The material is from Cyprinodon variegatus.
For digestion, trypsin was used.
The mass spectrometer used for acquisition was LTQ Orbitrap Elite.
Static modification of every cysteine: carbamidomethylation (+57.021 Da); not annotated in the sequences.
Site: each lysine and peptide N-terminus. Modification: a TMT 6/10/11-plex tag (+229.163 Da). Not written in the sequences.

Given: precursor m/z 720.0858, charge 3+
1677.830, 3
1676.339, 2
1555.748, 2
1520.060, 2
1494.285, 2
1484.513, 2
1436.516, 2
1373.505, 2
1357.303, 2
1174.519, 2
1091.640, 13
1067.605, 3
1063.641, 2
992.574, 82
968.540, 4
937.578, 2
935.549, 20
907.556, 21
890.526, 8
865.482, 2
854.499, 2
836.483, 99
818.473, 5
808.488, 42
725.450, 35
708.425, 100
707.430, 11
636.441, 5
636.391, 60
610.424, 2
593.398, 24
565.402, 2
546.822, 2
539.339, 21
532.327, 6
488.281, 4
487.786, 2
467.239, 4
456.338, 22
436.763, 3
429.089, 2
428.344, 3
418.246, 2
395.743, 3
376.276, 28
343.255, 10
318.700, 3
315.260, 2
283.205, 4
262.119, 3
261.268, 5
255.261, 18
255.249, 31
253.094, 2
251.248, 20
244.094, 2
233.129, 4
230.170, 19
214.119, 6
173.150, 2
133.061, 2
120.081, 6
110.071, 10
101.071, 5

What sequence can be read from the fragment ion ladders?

The precursor ion (m/z 720.0858, charge 3+) has a neutral mass of 2157.236 Da.

y ions, from the C-terminus, starting at water plus a proton (19.018):
y1 376.276: +357.258 = K(+229.16)
y2 539.339: +163.063 = Y
y3 636.391: +97.052 = P
y4 707.430: +71.039 = A
y5 854.499: +147.069 = F
y6 968.540: +114.041 = N
y7 1067.605: +99.065 = V
Last y ion to MH+: 1090.64 = a gap of unknown composition

Beginning at a proton (1.007), read the b ions from the N-terminus:
b1 343.255: +342.248 = L/I with the terminal +229.16
b2 456.338: +113.083 = L/I
b3 593.398: +137.060 = H
b4 708.425: +115.027 = D
b5 836.483: +128.058 = Q
b6 935.549: +99.066 = V
b7 992.574: +57.025 = G
b8 1091.640: +99.066 = V

The matched peptide is LLHDQVGVVNFAPYK, calculated mass 2157.235 Da. Caveat: nothing in these steps tells L from I.

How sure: secure
Assignments: imm(Q) = 101.071, imm(H) = 110.071, imm(F) = 120.081, internal-VN = 214.119, whole tag = 230.170, internal-DQ = 244.094, internal-HD = 253.094, internal-NF = 262.119, a_1 = 315.260, y_3 2+ = 318.700, b_1 = 343.255, y_1 = 376.276, a_2 = 428.344, b_2 = 456.338, b_7-H2O 2+ = 487.786, b_7-NH3 2+ = 488.281, y_2 = 539.339, a_3 = 565.402, b_3 = 593.398, y_3 = 636.391, y_4 = 707.430, b_4 = 708.425, a_5 = 808.488, b_5-H2O = 818.473, b_5 = 836.483, y_5 = 854.499, a_6 = 907.556, b_6 = 935.549, y_6 = 968.540, b_7 = 992.574, a_8 = 1063.641, y_7 = 1067.605, b_8 = 1091.640